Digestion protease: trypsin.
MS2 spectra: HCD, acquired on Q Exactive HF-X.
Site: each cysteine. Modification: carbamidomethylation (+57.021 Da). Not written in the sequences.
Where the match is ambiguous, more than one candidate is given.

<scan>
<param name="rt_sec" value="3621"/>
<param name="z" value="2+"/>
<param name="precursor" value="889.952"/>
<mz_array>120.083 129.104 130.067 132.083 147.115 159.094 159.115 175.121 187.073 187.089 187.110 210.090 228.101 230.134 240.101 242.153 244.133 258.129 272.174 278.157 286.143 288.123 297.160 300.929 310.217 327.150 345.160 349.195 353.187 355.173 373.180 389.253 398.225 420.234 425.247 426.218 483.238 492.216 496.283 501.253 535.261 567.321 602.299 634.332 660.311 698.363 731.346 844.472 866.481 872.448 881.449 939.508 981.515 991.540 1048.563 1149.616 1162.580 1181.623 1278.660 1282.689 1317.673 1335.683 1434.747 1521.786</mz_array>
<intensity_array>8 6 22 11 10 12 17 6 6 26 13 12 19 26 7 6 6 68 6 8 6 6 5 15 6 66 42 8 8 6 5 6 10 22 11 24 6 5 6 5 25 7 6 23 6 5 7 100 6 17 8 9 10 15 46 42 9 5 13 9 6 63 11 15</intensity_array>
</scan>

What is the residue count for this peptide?
Residue count: 17.

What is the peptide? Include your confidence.
AWSVGETGFPIVDAAMK (0.90)

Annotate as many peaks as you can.
  147.12 y1 +K
  278.16 y2 +M
  349.20 y3 +A
  420.23 y4 +A
  535.26 y5 +D
  634.33 y6 +V
  844.47 y8 +PI
  991.54 y9 +F
  1048.56 y10 +G
  1149.62 y11 +T
  1278.66 y12 +E
  1335.68 y13 +G
  1434.75 y14 +V
  1521.79 y15 +S
  258.13 b2 +AW
  345.16 b3 +S
  501.25 b5 +VG
  731.35 b7 +ET
  129.10 y1-H2O
  1317.67 y13-H2O
  327.15 b3-H2O
  426.22 b4-H2O
  483.24 b5-H2O
  230.13 a2
  881.45 parent-NH3(2+)
  159.12 internal SV-CO
  187.07 internal GE
  187.11 internal SV
  244.13 internal SVG
  286.14 internal VGE
  288.12 internal GET
  310.22 internal PIV
  373.18 internal SVGE
  425.25 internal PIVD
  496.28 internal PIVDA
  567.32 internal PIVDAA
  120.08 imm. F
  159.09 imm. W

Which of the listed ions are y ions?
y1, y2, y3, y4, y5, y6, y8, y9, y10, y11, y12, y13, y14 and y15.